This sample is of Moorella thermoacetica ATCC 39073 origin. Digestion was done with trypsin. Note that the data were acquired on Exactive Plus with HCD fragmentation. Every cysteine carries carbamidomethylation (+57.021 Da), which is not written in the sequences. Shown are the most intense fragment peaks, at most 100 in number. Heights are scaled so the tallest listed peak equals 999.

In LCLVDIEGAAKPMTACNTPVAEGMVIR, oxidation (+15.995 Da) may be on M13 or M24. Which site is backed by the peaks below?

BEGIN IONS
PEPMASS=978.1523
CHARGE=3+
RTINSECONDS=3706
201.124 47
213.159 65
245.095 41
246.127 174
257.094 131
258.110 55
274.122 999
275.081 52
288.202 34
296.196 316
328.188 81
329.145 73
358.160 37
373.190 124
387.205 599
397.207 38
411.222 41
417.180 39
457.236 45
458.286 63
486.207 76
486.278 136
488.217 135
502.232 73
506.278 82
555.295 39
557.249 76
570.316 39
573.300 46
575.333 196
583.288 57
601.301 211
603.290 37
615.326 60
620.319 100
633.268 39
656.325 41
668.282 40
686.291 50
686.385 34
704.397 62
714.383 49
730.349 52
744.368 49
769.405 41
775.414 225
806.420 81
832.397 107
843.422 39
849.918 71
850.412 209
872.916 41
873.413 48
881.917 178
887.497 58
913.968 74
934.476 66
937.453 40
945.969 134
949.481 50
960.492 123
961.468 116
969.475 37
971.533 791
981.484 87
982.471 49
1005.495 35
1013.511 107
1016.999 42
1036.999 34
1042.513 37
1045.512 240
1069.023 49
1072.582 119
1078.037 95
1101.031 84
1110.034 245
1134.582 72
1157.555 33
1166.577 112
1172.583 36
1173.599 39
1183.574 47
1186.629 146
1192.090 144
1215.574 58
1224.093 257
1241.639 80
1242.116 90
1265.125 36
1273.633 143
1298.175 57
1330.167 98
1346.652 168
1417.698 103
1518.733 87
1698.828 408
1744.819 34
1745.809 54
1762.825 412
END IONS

The ions y_5 at 575.333, y_7 at 775.414 and y_9 at 971.533 fit M13 and not M24. The site is M13, and the peptide is written LCLVDIEGAAKPM(ox)TACNTPVAEGMVIR.

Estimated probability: 99%
Marked peaks: 213.159 int(LV), 245.095 int(PM(ox)), 246.127 a_2, 258.110 int(EGA), 274.122 b_2, 275.081 int(CN), 288.202 y_2, 328.188 int(LVD), 329.145 int(EGAA), 358.160 int(DIE), 373.190 int(CLV), 387.205 b_3, 397.207 int(PVAE), 417.180 int(PM(ox)TA), 486.278 b_4, 488.217 int(CLVD), 575.333 y_5, 583.288 b_5-H2O, 601.301 b_5, 714.383 b_6, 775.414 y_7, 843.422 b_7, 849.918 y_16-CH4SO++, 872.916 y_16-H2O++, 873.413 y_16-NH3++, 881.917 y_16++, 913.968 y_17-CH4SO++, 937.453 y_17-NH3++, 945.969 y_17++, 949.481 y_18-CH4SO++, 971.533 y_9, 981.484 y_18++, 1013.511 y_20-CH4SO++, 1016.999 y_19++, 1036.999 y_20-NH3++, 1042.513 b_10, 1045.512 y_20++, 1072.582 y_10, 1078.037 y_21-CH4SO++, 1101.031 y_21-H2O++, 1110.034 y_21++, 1134.582 y_22-CH4SO++, 1166.577 y_22++, 1186.629 y_11, 1192.090 y_23-CH4SO++, 1215.574 y_23-NH3++, 1224.093 y_23++, 1273.633 y_24++, 1330.167 y_25++, 1346.652 y_12, 1417.698 y_13, 1518.733 y_14, 1698.828 y_16-CH4SO, 1744.819 y_16-H2O, 1745.809 y_16-NH3, 1762.825 y_16